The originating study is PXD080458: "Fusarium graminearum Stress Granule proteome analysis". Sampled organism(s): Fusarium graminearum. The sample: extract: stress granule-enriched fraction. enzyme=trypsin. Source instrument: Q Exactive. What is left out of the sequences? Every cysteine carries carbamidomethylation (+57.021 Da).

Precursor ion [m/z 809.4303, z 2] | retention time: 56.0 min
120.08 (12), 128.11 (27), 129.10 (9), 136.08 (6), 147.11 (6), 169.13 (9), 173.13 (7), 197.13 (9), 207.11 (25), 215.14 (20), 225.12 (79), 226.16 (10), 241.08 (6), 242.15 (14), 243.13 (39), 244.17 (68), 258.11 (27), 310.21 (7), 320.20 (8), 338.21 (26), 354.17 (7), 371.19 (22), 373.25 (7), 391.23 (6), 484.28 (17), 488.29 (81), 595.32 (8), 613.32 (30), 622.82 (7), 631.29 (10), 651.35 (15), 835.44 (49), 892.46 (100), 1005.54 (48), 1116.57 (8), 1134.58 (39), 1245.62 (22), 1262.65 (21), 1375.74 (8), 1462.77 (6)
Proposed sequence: (ac)-LSIQELGPSYPFPK [0.85]; else something unlisted [0.15]
Modifications: acetylation on the N-terminus
Elemental formula: C77H116N16O22
Error: +0.6 ppm
Share of listed intensity explained: 89%
Cleavages seen: 12 of 13
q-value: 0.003
Precursor neutral mass: 1616.846 Da
Order taken from the database: P8-S9
Ions assigned:
- 120.08: Imm-F
- 128.11: a1
- 129.10: y1-H2O
- 136.08: Imm-Y
- 147.11: y1
- 215.14: a2
- 225.12: b2-H2O
- 226.16: y2-H2O
- 242.15: int IQ
- 243.13: b2
- 244.17: y2
- 258.11: int QE
- 338.21: b3-H2O
- 371.19: int IQE
- 391.23: y3
- 484.28: b4
- 488.29: y4
- 595.32: b5-H2O
- 613.32: b5
- 622.82: y11-H2O++
- 651.35: y5
- 835.44: y7
- 892.46: y8
- 1005.54: y9
- 1116.57: y10-H2O
- 1134.58: y10
- 1245.62: y11-NH3
- 1262.65: y11
- 1462.77: y13